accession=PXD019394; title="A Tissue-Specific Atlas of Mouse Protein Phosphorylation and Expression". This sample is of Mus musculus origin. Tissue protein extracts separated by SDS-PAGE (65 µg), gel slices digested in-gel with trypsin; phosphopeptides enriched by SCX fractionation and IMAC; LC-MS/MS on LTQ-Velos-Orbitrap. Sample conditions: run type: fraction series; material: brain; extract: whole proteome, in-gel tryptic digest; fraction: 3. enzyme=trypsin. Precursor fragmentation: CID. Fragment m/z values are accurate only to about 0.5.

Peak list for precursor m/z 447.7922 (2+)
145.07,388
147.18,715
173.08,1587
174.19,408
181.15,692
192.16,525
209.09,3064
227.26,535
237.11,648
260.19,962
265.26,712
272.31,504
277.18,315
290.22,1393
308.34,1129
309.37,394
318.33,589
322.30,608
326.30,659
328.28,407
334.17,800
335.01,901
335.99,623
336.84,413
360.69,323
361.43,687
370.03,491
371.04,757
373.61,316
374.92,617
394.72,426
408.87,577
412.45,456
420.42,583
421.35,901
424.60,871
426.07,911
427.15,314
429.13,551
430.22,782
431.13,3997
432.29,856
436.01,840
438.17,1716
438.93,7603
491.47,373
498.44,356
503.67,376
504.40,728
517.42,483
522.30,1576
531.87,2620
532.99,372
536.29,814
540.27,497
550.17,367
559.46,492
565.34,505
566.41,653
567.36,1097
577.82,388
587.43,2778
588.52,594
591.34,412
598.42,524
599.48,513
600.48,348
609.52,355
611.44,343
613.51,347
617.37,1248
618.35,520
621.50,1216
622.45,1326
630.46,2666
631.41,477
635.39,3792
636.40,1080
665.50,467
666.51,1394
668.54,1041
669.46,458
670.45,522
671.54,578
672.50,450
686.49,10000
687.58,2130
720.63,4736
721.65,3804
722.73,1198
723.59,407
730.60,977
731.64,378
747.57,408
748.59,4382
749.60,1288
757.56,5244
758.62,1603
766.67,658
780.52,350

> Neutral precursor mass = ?
Computed: 893.570 Da. Method: (m/z − 1.00728) × 2.

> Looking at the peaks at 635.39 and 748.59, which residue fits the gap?
The residue mass of leucine or isoleucine (L/I) is 113.08, which matches the gap of 113.20.

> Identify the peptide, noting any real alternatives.
* HAVLTLLK | 0.99

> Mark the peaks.
y6+: 686.49
parent-H2O++: 438.93
y7+: 757.56
b7+: 748.59
b6+: 635.39
b2+: 209.09
y5+: 587.43
y6+ M+1: 687.58
y7+ M+1: 758.62
b5+: 522.30
b3-H2O+: 290.22
b7+ M+1: 749.60
b6-H2O+: 617.37
b6+ M+1: 636.40
y2+: 260.19
b4+: 421.35
b5-H2O+: 504.40
y1+: 147.18
a2+: 181.15
y5+ M+1: 588.52
b6-H2O+ M+1: 618.35